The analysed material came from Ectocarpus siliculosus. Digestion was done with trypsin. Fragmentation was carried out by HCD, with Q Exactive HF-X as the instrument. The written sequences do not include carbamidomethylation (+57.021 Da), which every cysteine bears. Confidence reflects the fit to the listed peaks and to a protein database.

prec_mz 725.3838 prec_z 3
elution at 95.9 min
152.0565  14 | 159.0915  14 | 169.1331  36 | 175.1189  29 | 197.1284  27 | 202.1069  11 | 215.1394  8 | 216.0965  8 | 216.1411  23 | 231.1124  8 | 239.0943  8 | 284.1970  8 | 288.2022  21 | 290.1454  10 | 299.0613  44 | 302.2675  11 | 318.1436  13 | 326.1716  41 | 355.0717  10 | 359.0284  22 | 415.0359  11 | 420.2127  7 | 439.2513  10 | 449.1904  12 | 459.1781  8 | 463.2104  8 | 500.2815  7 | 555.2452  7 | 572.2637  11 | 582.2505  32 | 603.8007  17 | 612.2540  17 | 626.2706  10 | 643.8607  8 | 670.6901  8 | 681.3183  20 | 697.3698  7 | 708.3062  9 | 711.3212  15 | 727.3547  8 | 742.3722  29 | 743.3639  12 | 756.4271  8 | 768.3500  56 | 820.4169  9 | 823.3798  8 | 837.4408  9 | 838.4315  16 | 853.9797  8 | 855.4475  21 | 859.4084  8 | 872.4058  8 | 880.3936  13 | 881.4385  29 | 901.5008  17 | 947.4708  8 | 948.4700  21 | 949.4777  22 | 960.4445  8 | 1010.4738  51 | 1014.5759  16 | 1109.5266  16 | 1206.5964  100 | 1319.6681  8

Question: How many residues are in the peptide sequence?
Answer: The peptide has 19 residues.

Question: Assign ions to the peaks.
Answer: 1206.5964 is y(10), 768.3500 is y(6), 1010.4738 is y(8), 326.1716 is int PVE, 169.1331 is int PV-CO, 582.2505 is y(4), 742.3722 is b(7), 881.4385 is y(7), 175.1189 is y(1), 197.1284 is int PV, 855.4475 is b(8), 681.3183 is y(5), 612.2540 is b(6)-NH3, 603.8007 is y(10)²⁺, 1109.5266 is y(9), 838.4315 is b(8)-NH3, 572.2637 is b(5), 290.1454 is y(2), 439.2513 is int IPVE, 837.4408 is b(8)-H2O, 216.0965 is b(2), 284.1970 is int IGL, 1319.6681 is y(11), 459.1781 is b(4), 555.2452 is b(5)-NH3

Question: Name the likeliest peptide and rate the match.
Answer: TNDQIGLIIPVEISVYEDR
ID confidence: 0.99

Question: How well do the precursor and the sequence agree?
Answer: A theoretical m/z of 725.3828 puts the error at +1.3 ppm.